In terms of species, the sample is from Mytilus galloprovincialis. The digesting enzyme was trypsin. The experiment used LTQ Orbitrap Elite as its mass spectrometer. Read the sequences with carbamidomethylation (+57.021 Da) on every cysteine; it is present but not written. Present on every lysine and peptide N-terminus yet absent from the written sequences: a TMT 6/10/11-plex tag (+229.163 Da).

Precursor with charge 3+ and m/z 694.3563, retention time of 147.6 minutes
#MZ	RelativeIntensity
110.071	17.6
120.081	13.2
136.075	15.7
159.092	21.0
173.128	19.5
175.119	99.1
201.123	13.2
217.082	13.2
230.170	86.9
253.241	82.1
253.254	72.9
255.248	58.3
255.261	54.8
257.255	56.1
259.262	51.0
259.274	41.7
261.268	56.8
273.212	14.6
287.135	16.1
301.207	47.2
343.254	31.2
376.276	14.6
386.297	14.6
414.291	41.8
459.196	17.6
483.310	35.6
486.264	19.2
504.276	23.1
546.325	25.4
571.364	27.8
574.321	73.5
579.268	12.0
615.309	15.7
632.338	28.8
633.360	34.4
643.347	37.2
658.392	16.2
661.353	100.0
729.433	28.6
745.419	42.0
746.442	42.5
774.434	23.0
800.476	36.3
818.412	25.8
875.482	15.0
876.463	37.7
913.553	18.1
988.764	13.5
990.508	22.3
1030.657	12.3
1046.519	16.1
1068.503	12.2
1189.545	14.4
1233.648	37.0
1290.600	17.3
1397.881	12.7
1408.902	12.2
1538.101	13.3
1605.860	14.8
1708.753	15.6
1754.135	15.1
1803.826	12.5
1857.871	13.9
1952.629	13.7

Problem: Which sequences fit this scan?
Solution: ALCSITDNTMLQSIER, 99%

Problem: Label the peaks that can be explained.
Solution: 175.12 (y1), 230.17 (tag ion), 273.21 (a1), 287.14 (y2-17), 301.21 (b1), 386.30 (a2), 414.29 (b2), 486.26 (y4-18), 504.28 (y4), 546.33 (a3), 574.32 (b3), 615.31 (y5-17), 632.34 (y5), 633.36 (a4), 643.35 (b4-18), 661.35 (b4), 745.42 (y6), 746.44 (a5), 774.43 (b5), 875.48 (b6), 876.46 (y7), 990.51 (b7), 1189.55 (y10-17), 1290.60 (y11-17)
Probable second peptide in the scan: LLDSAALWDR/2 at m/z 694.89, with 571.36 (b3), 658.39 (b4), 729.43 (b5), 818.41 (y7), 913.55 (b7), 1046.52 (y9)